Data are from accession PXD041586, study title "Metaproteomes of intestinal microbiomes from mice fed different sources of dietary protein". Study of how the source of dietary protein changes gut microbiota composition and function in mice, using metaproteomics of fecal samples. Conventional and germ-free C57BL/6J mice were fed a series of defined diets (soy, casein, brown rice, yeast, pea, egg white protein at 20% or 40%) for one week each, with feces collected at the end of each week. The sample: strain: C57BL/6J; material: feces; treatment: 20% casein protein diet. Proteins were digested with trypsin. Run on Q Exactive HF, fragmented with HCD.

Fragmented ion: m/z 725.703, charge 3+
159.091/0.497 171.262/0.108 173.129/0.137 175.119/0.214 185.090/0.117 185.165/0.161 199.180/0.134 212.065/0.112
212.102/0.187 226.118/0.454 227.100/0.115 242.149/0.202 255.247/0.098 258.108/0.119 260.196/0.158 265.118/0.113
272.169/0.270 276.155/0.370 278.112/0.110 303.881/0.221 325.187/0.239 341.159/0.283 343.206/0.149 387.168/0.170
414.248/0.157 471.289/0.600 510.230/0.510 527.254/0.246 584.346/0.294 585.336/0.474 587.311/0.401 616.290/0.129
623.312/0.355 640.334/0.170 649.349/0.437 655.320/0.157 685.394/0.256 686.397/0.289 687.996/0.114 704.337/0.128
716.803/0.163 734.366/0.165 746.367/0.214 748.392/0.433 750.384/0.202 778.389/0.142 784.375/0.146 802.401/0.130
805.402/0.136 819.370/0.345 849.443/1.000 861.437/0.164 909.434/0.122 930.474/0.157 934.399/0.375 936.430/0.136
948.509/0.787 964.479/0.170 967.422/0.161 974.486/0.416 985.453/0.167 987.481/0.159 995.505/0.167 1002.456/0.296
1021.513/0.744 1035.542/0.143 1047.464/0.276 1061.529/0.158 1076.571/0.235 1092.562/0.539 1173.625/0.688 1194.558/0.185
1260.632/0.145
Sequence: QNGNLLQM[+15.9949]SPQVTYNPNLK
Chance of being right: 99%
Modified residues: oxidation on M8 | Formula: C93H151N27O31S | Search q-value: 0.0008 | Source protein: Sucrase-isomaltase, intestinal (Mgam, A0A571BF69) | Stretches of unproven order: Q1-L5, P16-N17, L18-K19
Peak assignments: 260.196 is y2+, 325.187 is internal PQV, 471.289 is y4+, 510.230 is b5-NH3+, 527.254 is b5+, 585.336 is y5+, 587.311 is y10++, 623.312 is b6-NH3+, 640.334 is b6+, 704.337 is y12++, 748.392 is y6+, 750.384 is b7-H2O+, 849.443 is y7+, 948.509 is y8+, 985.453 is b9-NH3+, 1002.456 is b9+, 1076.571 is y9+, 1173.625 is y10+, 1260.632 is y11+